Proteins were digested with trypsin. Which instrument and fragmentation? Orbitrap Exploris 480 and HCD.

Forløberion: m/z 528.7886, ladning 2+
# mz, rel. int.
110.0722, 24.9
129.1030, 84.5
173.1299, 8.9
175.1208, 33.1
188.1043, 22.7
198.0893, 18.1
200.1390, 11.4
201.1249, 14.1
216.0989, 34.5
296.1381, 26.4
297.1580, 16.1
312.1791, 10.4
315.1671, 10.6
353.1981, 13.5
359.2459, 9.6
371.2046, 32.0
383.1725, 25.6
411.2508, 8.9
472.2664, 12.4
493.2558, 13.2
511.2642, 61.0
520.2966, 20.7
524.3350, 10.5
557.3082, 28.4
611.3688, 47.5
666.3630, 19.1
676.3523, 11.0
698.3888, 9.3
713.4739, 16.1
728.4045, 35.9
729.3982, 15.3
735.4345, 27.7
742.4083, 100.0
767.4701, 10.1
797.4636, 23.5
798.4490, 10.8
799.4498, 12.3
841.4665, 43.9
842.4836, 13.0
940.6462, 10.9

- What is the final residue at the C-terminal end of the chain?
  Arginine, i.e. R.

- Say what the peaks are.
  175.1208 y1, 312.1791 y2, 411.2508 y3, 524.3350 y4, 611.3688 y5, 742.4083 y6, 841.4665 y7, 216.0989 b2, 315.1671 b3, 198.0893 b2-H2O, 297.1580 b3-H2O, 188.1043 a2, 110.0722 imm(H)

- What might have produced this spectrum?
  NTVMSIVHR
Confidence: 99%

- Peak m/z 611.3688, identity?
  Identity of m/z 611.3688: y5 - the last 5 residues (SIVHR), charge 1+.

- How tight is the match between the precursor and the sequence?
  That is an error of +7.6 ppm, since the calculated m/z is 528.7846.